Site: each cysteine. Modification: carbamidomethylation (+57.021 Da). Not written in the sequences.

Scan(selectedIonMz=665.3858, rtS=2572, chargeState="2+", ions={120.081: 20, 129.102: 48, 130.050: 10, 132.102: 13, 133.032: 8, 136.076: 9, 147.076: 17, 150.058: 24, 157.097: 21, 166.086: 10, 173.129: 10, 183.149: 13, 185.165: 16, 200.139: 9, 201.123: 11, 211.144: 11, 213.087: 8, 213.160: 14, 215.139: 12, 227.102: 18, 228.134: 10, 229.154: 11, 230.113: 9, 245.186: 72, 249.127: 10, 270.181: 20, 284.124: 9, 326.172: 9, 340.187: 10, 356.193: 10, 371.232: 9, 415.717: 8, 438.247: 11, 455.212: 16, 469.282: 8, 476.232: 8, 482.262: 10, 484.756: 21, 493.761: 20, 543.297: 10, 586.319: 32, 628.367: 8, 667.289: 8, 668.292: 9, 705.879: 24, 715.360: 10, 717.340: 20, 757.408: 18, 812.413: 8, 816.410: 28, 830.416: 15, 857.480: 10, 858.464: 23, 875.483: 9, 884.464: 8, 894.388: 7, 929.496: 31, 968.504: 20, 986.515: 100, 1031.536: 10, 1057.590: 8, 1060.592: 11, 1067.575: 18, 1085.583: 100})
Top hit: GVITEKETQVIL (99%)
Precursor mass error: +1.4 ppm; Bonds covered: 9 of 11; From protein: GTPase Era, mitochondrial (ERAL1, O75616); Residues: 154-165; Protein's organism: Homo sapiens; Neutral mass: 1328.757 Da; Order not shown by the fragments: G1-V2, E5-K6
Assignments:
129.102  a2
132.102  y1
157.097  b2
185.165  internal-VI-CO
200.139  internal-QV-CO
213.160  internal-VI
215.139  internal-IT
228.134  internal-QV
230.113  internal-TQ
245.186  y2
270.181  b3
371.232  b4
482.262  b5-H2O
484.756  b9-H2O²⁺
493.761  b9²⁺
543.297  b10²⁺
628.367  b6
757.408  b7
858.464  b8
968.504  b9-H2O
986.515  b9
1057.590  a10
1060.592  y9
1067.575  b10-H2O
1085.583  b10

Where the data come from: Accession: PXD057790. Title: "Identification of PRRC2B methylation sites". The material is from Homo sapiens. Sample details: strain: HEK 293T; extract: chymotrypsin digest. Proteins were digested with chymotrypsin. Recorded with HCD fragmentation (instrument: Q Exactive).